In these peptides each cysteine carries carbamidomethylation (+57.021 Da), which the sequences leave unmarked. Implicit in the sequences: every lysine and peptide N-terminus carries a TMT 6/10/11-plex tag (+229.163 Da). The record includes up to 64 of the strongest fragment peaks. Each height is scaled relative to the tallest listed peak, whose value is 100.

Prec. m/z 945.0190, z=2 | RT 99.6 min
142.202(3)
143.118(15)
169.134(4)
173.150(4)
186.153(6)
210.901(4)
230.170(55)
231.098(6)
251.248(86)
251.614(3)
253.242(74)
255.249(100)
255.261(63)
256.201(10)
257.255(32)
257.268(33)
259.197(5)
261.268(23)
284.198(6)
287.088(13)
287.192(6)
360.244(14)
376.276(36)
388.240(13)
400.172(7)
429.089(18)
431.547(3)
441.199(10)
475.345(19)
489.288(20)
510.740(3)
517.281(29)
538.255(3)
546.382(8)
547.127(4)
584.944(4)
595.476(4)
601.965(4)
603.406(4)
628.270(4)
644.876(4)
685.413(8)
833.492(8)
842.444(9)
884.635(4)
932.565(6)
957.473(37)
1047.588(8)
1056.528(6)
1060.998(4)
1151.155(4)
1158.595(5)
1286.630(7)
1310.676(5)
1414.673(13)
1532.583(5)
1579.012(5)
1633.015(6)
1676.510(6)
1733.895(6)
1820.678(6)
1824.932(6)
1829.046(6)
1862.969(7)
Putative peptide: GTEPVEDVTEQVK 0.99
Monoisotopic mass: 1888.0195 Da | Explained intensity: 31% | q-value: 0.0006 | Taxon: Cyprinodon variegatus
Marked peaks: tag ion = 230.170, a1 = 259.197, b1 = 287.192, a2 = 360.244, y1 = 376.276, b2 = 388.240, internal-PVED = 441.199, y2 = 475.345, a3 = 489.288, b3 = 517.281, y3 = 603.406, y5 = 833.492, b6 = 842.444, y6 = 932.565, b7 = 957.473, y7 = 1047.588, b10 = 1286.630

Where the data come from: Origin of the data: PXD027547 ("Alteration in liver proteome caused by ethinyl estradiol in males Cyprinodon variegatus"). The origin of the sample is Cyprinodon variegatus. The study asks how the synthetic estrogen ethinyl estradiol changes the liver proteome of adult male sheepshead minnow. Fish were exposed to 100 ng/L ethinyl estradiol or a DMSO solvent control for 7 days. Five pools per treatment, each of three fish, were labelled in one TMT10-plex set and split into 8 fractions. Sample conditions: run type: fraction series; material: liver; sex: male; TMT mix: 5 ethinyl estradiol 100 ng/L pools and 5 solvent control (DMSO) pools; time: 7 days exposure. The proteins underwent trypsin digestion. The measurements were made on LTQ Orbitrap Elite.